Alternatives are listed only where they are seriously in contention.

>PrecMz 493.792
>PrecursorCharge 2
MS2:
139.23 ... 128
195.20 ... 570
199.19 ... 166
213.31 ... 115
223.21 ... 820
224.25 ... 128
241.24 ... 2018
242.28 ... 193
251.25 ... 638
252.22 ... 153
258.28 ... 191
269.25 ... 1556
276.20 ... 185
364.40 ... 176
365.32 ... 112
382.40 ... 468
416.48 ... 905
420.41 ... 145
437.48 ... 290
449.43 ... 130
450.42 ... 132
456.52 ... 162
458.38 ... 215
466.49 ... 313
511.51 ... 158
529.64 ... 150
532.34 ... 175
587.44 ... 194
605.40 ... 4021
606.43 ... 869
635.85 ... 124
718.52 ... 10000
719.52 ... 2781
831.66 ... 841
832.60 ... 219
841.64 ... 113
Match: (ac)-LLIESLEK
Probability correct: 0.75
Alternatives: none
Annotated peaks:
a2 241.24
b2-H2O 251.25
b2 269.25
b3 382.40
y7^2 416.48
y4-H2O 458.38
y5 605.40
y5+i 606.43
y6 718.52
y6+i 719.52
y7 831.66
y7+i 832.60

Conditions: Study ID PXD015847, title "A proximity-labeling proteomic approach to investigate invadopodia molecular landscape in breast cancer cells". Organism(s): Homo sapiens. Sample conditions: strain: MDA-MB-231; material: cells; extract: avidin pulldown of biotinylated proteins. Proteolysis: trypsin. Instrument for these spectra: LTQ Orbitrap Velos. Fragment tolerance: 0.5 m/z.